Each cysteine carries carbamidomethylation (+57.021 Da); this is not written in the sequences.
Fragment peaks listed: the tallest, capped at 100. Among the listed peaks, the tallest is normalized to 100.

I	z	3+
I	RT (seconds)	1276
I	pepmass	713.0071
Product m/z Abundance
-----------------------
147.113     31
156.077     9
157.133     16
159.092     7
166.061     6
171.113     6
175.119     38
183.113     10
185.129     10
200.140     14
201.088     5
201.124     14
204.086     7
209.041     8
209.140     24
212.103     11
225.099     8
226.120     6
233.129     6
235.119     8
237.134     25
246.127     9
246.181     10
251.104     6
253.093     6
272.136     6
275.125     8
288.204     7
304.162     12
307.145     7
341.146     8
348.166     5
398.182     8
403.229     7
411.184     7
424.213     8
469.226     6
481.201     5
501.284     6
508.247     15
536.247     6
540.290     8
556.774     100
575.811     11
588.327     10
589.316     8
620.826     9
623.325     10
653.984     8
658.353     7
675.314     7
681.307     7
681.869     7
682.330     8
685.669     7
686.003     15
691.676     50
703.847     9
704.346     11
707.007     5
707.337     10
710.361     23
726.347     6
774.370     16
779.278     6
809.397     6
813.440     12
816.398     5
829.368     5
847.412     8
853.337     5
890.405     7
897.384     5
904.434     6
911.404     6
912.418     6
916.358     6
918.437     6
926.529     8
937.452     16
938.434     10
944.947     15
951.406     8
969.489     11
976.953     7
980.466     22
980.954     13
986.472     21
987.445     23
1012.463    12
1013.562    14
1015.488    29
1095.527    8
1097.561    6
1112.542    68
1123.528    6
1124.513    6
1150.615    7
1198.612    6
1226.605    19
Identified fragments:
175.119 → y1 +R
304.162 → y2 +E
403.229 → y3 +V
540.290 → y4 +H
774.370 → y6 +SM[Oxidation]
911.404 → y7 +H
912.418 → y14^2
976.953 → y15^2 +E
1012.463 → y16^2 +A
675.314 → y16^3
185.129 → b2 +LA
969.489 → b8
1097.561 → b9 +Q
1226.605 → b10 +E
682.330 → b11^2 +H
623.325 → y5-CH4SO
710.361 → y6-CH4SO
944.947 → y15-CH4SO^2
980.466 → y16-CH4SO^2
157.133 → a2
1198.612 → a10
691.676 → p-CH4SO^3
707.007 → p-H2O^3
707.337 → p-NH3^3
Interpretation: LAEELRQEQEHSM[Oxidation]HVER
Estimated confidence: firm, 99%
PTMs: oxidation on M13
Formula: C87H141N29O32S
Calculated monoisotopic mass: 2136.0018 Da
Mass error: -1.1 ppm
Intensity explained: 28%
Cleavages seen: 11 of 16
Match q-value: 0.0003
Measured neutral mass: 2135.999 Da
Residues the ladder does not order: E4-E8, S12-M13
Further peaks fit a co-eluting peptide: CIHSIGCPRPVK (2+, m/z 712.37): y1 147.113, y2 246.181, b3 411.184, y7 813.440, y8 926.529, y9 1013.562, y10 1150.615

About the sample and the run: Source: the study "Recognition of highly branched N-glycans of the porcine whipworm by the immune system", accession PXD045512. The sample material stems from Trichuris suis. enzyme=trypsin. The spectra were recorded on Q Exactive.